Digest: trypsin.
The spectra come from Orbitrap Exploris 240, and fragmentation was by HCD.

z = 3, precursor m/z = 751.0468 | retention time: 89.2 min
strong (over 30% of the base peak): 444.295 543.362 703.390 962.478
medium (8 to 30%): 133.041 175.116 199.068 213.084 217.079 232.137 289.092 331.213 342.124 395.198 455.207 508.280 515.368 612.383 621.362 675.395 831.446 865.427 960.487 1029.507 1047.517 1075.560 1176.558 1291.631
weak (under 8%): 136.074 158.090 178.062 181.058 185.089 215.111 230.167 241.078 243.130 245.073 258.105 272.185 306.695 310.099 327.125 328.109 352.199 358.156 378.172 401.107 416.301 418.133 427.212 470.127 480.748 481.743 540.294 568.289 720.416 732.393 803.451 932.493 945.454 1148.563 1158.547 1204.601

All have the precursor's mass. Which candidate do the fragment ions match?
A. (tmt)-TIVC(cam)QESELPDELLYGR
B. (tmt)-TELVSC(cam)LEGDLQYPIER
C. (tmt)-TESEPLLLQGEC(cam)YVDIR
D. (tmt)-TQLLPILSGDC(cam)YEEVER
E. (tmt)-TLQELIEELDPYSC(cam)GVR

A

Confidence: 0.99
Annotation: 175.116 y1, 232.137 y2, 395.198 y3, 508.280 y4, 621.362 y5, 865.427 y7, 962.478 y8, 481.743 y8++, 1075.560 y9, 1204.601 y10, 1291.631 y11, 331.213 b1, 444.295 b2, 543.362 b3, 703.390 b4, 831.446 b5, 960.487 b6, 1047.517 b7, 1176.558 b8, 158.090 y1-NH3, 215.111 y2-NH3, 378.172 y3-NH3, 732.393 y6-H2O, 945.454 y8-NH3, 1029.507 b7-H2O, 1158.547 b8-H2O, 416.301 a2, 515.368 a3, 675.395 a4, 803.451 a5, 932.493 a6, 1148.563 a8, 185.089 internal PD-CO, 199.068 internal ES-H2O, 213.084 internal PD, 217.079 internal ES, 243.130 internal EL, 245.073 internal DE, 258.105 internal QE, 289.092 internal C(cam)Q, 342.124 internal PDE, 358.156 internal DEL, 418.133 internal C(cam)QE, 427.212 internal SELP, 455.207 internal ELPD, 568.289 internal PDELL, 133.041 immonium C(cam), 136.074 immonium Y, 230.167 cleaved tag